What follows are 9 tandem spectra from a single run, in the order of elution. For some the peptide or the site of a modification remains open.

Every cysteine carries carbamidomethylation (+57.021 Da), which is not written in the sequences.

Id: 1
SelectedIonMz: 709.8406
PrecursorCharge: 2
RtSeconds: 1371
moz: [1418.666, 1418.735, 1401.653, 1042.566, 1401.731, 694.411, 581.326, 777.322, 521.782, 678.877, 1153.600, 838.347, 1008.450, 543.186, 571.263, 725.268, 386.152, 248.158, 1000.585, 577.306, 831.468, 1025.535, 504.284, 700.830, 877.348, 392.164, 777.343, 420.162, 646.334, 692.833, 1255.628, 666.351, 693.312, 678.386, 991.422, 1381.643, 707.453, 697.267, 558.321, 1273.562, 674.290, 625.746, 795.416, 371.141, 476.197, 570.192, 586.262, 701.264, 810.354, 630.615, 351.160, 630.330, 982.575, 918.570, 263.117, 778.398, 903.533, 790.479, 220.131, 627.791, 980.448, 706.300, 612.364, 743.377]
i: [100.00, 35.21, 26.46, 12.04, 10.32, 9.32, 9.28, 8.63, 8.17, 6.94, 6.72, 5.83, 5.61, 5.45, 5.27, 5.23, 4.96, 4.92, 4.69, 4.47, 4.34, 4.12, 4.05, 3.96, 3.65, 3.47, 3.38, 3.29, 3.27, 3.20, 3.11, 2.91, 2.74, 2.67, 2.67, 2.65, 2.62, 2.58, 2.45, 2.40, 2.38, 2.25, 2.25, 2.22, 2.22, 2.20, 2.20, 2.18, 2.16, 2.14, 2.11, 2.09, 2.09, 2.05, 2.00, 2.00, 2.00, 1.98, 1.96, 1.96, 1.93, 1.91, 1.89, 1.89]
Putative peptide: CSEPNHLGIYTK
Match probability: 99%
Monoisotopic mass: 1417.6660 Da
Error: +0.5 ppm
Identified fragments: 248.158 -> y2, 581.326 -> y5, 694.411 -> y6, 831.468 -> y7, 1042.566 -> y9, 521.782 -> y9²⁺, 725.268 -> b6, 838.347 -> b7, 1008.450 -> b9, 586.262 -> b10²⁺, 1025.535 -> y9-NH3, 1153.600 -> y10-H2O, 577.306 -> y10-H2O²⁺, 570.192 -> b5-H2O, 877.348 -> b8-H2O, 991.422 -> b9-NH3, 697.267 -> a6, 810.354 -> a7, 700.830 -> p-H2O²⁺, 1418.666 -> p

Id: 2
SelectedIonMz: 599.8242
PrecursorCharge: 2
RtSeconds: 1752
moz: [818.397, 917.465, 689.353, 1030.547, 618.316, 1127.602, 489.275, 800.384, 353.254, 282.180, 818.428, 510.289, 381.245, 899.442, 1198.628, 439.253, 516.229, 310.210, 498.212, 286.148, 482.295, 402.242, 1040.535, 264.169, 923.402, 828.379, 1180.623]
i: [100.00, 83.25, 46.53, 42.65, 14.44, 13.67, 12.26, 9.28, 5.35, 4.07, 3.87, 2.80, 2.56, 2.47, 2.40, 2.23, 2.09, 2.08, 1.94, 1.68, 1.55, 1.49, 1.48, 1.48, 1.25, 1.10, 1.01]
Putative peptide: APLVEAESVQR
Match probability: 99%
Monoisotopic mass: 1197.6354 Da
Error: -1.3 ppm
Identified fragments: 402.242 -> y3, 489.275 -> y4, 618.316 -> y5, 689.353 -> y6, 818.397 -> y7, 917.465 -> y8, 1030.547 -> y9, 1127.602 -> y10, 282.180 -> b3, 381.245 -> b4, 510.289 -> b5, 286.148 -> y2-NH3, 800.384 -> y7-H2O, 264.169 -> b3-H2O, 353.254 -> a4, 482.295 -> a5, 1198.628 -> p, 310.210 -> int(PLV), 439.253 -> int(PLVE)

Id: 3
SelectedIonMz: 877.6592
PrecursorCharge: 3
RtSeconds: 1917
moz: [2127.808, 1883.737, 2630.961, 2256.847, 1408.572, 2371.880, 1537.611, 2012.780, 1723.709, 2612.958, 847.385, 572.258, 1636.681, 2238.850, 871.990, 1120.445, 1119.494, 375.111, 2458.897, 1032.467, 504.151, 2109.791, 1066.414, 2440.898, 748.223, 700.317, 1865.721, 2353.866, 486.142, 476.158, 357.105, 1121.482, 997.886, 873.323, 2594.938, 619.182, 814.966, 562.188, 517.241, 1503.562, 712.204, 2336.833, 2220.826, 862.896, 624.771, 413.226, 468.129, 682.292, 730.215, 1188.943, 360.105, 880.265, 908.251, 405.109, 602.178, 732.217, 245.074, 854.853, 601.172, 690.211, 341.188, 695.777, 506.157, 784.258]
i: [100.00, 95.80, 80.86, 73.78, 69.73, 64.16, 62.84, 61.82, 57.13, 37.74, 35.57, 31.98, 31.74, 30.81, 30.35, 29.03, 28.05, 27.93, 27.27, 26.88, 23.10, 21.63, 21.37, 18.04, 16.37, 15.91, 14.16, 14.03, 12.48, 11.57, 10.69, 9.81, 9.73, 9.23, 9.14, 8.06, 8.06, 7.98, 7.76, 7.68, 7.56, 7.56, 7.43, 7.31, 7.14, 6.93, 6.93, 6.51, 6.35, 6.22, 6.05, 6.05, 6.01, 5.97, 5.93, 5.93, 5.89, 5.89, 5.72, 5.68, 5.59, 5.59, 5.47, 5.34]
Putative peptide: DGSDEDECSVECESGQFQCAHGK
Match probability: 99%
Monoisotopic mass: 2629.9592 Da
Error: -1.3 ppm
Identified fragments: 341.188 -> y3, 572.258 -> y5, 700.317 -> y6, 847.385 -> y7, 1032.467 -> y9, 1119.494 -> y10, 624.771 -> y11²⁺, 1408.572 -> y12, 1537.611 -> y13, 1636.681 -> y14, 1723.709 -> y15, 1883.737 -> y16, 2012.780 -> y17, 2127.808 -> y18, 2256.847 -> y19, 2371.880 -> y20, 2458.897 -> y21, 375.111 -> b4, 504.151 -> b5, 619.182 -> b6, 748.223 -> b7, 908.251 -> b8, 695.777 -> y12-H2O²⁺, 1865.721 -> y16-H2O, 997.886 -> y17-H2O²⁺, 2109.791 -> y18-H2O, 2238.850 -> y19-H2O, 2353.866 -> y20-H2O, 2440.898 -> y21-H2O, 357.105 -> b4-H2O, 486.142 -> b5-H2O, 601.172 -> b6-H2O, 730.215 -> b7-H2O, 476.158 -> a5, 2630.961 -> p, 245.074 -> int(DE), 360.105 -> int(DED), 405.109 -> int(DEC)

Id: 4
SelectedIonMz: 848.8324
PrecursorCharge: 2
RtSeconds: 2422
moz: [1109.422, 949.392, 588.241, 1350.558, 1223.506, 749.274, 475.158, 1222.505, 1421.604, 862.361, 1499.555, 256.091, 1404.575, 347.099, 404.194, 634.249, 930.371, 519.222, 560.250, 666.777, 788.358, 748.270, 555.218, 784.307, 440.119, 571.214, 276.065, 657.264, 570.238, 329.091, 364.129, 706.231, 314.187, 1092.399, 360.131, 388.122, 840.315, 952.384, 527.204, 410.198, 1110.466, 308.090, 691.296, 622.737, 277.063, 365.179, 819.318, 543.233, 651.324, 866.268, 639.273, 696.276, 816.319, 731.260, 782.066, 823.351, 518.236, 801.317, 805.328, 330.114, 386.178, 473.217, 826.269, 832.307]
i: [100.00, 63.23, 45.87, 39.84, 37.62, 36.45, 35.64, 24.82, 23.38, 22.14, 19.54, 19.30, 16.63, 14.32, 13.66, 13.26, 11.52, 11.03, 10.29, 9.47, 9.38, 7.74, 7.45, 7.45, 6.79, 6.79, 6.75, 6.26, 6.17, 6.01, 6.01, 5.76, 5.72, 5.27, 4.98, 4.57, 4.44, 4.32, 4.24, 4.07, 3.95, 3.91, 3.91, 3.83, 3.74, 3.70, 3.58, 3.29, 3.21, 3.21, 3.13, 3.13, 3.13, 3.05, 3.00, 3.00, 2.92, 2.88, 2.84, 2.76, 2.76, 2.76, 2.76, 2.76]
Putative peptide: DCAQLCSLDDDCPK
Match probability: 99%
Monoisotopic mass: 1695.6539 Da
Error: -2.1 ppm
Identified fragments: 404.194 -> y3, 519.222 -> y4, 634.249 -> y5, 749.274 -> y6, 862.361 -> y7, 949.392 -> y8, 1109.422 -> y9, 555.218 -> y9²⁺, 1222.505 -> y10, 1350.558 -> y11, 1421.604 -> y12, 276.065 -> b2, 347.099 -> b3, 475.158 -> b4, 588.241 -> b5, 748.270 -> b6, 1092.399 -> y9-NH3, 666.777 -> y11-H2O²⁺, 1404.575 -> y12-NH3, 329.091 -> b3-H2O, 570.238 -> b5-H2O, 571.214 -> b5-NH3, 930.371 -> b8-H2O, 560.250 -> a5, 840.315 -> p-NH3²⁺, 360.131 -> int(CAQ), 473.217 -> int(CAQL)

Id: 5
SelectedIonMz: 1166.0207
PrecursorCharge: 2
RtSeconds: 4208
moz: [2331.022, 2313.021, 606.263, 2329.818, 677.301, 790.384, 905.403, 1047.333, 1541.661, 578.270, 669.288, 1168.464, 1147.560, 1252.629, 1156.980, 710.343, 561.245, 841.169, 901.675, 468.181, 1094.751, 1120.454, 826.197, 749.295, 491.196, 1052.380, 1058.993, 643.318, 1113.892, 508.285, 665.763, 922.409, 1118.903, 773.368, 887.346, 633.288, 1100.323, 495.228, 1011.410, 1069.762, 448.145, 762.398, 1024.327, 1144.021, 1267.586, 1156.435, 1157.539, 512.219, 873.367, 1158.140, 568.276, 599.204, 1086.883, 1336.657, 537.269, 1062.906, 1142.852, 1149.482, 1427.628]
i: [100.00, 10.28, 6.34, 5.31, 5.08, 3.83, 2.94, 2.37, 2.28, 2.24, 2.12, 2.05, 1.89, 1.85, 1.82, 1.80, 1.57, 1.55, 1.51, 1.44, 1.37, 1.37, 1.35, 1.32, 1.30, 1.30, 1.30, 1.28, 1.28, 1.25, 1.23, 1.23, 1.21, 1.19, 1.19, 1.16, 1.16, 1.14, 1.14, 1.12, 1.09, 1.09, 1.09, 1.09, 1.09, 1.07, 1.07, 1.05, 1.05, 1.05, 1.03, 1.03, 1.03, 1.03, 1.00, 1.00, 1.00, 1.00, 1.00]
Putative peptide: FSGWQAIDCTPQETSDGLYR
Match probability: 90%
Monoisotopic mass: 2330.0274 Da
Error: -0.2 ppm
Identified fragments: 508.285 -> y4, 710.343 -> y6, 606.263 -> b5, 677.301 -> b6, 790.384 -> b7, 905.403 -> b8, 578.270 -> a5, 2331.022 -> p

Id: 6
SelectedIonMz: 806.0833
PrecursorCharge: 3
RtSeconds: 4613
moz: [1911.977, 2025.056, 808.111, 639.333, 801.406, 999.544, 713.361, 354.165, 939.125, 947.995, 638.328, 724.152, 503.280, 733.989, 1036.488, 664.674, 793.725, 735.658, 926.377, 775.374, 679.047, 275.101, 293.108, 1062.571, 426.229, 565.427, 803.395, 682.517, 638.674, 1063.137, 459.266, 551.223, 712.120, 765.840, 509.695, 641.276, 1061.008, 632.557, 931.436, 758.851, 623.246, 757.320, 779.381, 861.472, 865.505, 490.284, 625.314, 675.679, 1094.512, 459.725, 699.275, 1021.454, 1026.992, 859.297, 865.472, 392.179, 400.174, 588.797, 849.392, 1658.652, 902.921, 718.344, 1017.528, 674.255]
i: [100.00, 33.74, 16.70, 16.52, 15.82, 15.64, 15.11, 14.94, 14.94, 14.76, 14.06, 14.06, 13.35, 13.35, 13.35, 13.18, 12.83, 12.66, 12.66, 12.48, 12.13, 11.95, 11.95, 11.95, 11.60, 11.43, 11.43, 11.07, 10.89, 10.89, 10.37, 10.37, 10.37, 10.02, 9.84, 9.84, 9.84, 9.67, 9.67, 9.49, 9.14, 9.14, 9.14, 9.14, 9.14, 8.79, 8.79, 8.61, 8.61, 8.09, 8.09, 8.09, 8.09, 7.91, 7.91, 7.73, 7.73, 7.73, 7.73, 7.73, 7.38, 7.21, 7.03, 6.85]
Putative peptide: EYVLPSISLHIQPEANYVSEK
Match probability: 90%
Monoisotopic mass: 2415.2322 Da
Error: -1.7 ppm
Identified fragments: 625.314 -> y5, 1036.488 -> y9, 1911.977 -> y17, 2025.056 -> y18, 1062.571 -> y19²⁺, 293.108 -> b2, 392.179 -> b3, 275.101 -> b2-H2O

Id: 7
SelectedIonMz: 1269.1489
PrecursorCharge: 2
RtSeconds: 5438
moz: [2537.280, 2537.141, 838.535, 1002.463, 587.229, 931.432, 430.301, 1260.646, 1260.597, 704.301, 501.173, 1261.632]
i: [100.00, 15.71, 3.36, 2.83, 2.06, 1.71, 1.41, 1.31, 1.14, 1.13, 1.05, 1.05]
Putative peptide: GSNCVSVQVACFYNIPTPILVAK
Match probability: 60%
Other possibilities: something unlisted, probability 40%
Identified fragments: 430.301 -> y4, 838.535 -> y8, 704.301 -> b7, 931.432 -> b9, 1002.463 -> b10, 501.173 -> b5-NH3, 2537.280 -> p

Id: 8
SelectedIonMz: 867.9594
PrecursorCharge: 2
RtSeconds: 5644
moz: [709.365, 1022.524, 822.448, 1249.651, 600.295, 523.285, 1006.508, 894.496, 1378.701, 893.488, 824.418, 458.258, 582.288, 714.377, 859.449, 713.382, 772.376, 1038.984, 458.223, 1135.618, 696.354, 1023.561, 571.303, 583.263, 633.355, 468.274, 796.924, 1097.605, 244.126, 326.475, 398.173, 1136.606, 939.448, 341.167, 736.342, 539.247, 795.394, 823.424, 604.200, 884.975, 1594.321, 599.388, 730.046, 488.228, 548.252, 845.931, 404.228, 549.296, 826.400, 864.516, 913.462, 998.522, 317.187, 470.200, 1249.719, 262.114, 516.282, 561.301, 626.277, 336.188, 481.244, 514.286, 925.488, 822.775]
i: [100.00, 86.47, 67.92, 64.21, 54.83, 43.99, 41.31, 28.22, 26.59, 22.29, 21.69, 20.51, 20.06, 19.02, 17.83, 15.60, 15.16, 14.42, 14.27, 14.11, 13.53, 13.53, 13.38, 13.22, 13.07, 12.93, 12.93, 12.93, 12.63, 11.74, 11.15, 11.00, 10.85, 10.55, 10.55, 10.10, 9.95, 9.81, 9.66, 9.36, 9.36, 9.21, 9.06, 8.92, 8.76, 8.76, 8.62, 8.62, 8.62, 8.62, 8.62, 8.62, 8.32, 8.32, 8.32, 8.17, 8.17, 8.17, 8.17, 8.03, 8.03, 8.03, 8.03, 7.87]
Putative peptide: AATLENIEALWTQFK
Match probability: 99%
Monoisotopic mass: 1733.8988 Da
Error: +3.1 ppm
Identified fragments: 523.285 -> y4, 709.365 -> y5, 822.448 -> y6, 893.488 -> y7, 1022.524 -> y8, 1135.618 -> y9, 1249.651 -> y10, 1378.701 -> y11, 796.924 -> y13²⁺, 244.126 -> b3, 600.295 -> b6, 713.382 -> b7, 913.462 -> b9, 404.228 -> y3-H2O, 823.424 -> y14-H2O²⁺, 582.288 -> b6-H2O, 583.263 -> b6-NH3, 696.354 -> b7-NH3, 824.418 -> b8-H2O, 859.449 -> p-NH3²⁺, 458.223 -> int(TLEN)

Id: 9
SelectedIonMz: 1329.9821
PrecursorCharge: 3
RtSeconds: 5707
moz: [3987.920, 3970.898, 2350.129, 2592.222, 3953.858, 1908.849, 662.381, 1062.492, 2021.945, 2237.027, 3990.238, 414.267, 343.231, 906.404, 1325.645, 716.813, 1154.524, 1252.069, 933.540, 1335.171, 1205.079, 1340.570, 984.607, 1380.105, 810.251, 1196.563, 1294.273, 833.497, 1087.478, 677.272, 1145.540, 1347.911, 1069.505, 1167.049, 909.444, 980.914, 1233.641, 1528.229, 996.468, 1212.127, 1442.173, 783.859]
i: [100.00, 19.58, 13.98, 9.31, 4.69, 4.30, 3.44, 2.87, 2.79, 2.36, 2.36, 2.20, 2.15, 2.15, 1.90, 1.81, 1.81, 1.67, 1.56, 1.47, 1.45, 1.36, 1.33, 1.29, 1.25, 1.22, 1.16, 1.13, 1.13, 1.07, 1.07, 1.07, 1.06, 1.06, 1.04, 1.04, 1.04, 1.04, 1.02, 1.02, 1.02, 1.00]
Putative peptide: YFGPHEEETTLVYENVLTNIGNAYDANTGIFTAPVK
Match probability: 90%
Monoisotopic mass: 3986.9214 Da
Error: +0.8 ppm
Identified fragments: 343.231 -> y3, 414.267 -> y4, 662.381 -> y6, 933.540 -> y9, 1233.641 -> y12, 783.859 -> b13²⁺, 1908.849 -> b16, 2021.945 -> b17, 2237.027 -> b19, 2350.129 -> b20, 2592.222 -> b23, 1528.229 -> b27²⁺, 1167.049 -> b20-NH3²⁺, 1252.069 -> b22-H2O²⁺, 3987.920 -> p

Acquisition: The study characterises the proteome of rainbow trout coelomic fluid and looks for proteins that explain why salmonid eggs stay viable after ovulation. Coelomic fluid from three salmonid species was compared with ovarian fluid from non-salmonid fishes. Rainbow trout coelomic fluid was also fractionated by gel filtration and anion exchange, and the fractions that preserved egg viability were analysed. The enzyme used for digestion was trypsin. The mass spectrometer was timsTOF Pro.